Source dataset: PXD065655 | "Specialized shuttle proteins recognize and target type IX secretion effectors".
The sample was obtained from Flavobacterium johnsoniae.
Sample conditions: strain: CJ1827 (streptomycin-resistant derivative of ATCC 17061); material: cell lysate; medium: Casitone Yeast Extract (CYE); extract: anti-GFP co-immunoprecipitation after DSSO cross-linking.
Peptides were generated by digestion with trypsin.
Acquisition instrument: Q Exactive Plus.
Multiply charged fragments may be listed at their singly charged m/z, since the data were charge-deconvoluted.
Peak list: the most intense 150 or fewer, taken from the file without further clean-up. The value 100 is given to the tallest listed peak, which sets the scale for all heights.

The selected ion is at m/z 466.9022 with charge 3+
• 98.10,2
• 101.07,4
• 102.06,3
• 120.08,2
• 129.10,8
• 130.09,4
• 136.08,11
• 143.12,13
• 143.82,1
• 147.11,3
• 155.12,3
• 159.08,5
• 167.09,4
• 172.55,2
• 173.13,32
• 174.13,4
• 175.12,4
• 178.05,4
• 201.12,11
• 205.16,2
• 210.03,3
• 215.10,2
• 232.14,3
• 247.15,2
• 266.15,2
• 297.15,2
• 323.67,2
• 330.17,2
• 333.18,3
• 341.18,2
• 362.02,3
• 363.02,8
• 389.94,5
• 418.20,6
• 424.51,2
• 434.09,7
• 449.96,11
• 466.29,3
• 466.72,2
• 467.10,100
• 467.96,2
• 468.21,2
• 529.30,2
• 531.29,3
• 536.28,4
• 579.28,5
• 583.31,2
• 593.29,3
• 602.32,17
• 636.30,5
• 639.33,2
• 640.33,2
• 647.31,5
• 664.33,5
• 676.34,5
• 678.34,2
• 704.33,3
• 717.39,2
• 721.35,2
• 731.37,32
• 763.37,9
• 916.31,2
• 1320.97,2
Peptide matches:
1. KSEYAVQLM(ox)E(cam)K: low, 40%
Observed mass: 1397.685 Da
Annotated peaks:
101.07 immonium Q
102.06 immonium E
129.10 y1-H2O
130.09 y1-NH3
136.08 immonium Y
147.11 y1
167.09 y2++
297.15 y4++
333.18 y2
579.28 b5
593.29 y4
678.34 b6
704.33 y5-NH3
721.35 y5